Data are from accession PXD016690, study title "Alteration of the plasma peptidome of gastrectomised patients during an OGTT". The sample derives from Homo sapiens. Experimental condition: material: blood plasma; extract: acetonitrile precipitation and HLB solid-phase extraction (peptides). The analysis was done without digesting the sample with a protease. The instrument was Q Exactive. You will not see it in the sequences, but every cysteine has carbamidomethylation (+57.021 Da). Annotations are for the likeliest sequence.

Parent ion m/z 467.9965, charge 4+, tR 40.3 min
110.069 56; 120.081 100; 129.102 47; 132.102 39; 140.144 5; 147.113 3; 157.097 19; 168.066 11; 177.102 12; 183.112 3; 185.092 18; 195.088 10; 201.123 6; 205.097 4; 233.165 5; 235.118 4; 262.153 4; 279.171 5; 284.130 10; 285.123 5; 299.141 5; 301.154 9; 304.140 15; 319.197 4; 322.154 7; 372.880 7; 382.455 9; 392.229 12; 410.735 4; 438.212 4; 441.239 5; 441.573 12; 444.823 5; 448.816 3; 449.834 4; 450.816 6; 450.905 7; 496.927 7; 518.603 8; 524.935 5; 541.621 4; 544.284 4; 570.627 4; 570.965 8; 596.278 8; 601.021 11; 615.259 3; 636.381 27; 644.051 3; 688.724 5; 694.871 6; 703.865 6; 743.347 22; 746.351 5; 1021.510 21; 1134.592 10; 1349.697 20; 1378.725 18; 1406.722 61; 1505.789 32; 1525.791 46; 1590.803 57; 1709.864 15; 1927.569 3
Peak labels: 110.069 imm(H) | 120.081 imm(F) | 132.102 y1 | 157.097 a2 | 177.102 internal-GF-CO | 185.092 b2 | 195.088 internal-HG | 205.097 internal-GF | 235.118 internal-PH | 279.171 y2 | 304.140 b3-H2O | 322.154 b3 | 438.212 internal-HGKD | 544.284 y5 | 746.351 y7 | 1021.510 y9 | 1134.592 y10 | 1378.725 b13-H2O | 1590.803 b15
Best hit: SPHGKDLLFKDSAHGFL
ID confidence: high
Theoretical neutral mass: 1867.9581 Da
Matched intensity: 45%
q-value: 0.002
Protein: Serotransferrin (TF, P02787)
Species: Homo sapiens
Order not fixed by the main ion series: S1-P2, G4-L7, F9-K10, D11-S12, A13-G15